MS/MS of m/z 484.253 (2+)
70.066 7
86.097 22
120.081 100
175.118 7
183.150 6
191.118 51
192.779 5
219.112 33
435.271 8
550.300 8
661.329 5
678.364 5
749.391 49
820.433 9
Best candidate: FAAQDFLR [0.99]
Modified residues: none | Chemical formula: C45H66N12O12 | Calculated mass: 966.4923 Da | Share of listed intensity explained: 95% | Cleavages seen: 6 of 7 | Precursor neutral mass: 966.491 Da | Residues the ladder does not order: F6-L7
Peaks accounted for: 86.097 = immonium L/I; 120.081 = immonium F; 175.118 = y1; 191.118 = a2; 219.112 = b2; 435.271 = y3; 550.300 = y4; 661.329 = y5-NH3; 678.364 = y5; 749.391 = y6; 820.433 = y7

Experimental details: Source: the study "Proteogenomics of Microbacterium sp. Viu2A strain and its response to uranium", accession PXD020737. Taxon: Microbacterium sp. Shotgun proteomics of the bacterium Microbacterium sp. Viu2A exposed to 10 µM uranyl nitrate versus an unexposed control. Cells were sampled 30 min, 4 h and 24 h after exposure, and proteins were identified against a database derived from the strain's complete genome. Sample conditions: strain: Viu2A. Enzyme: trypsin. Run on Q Exactive HF.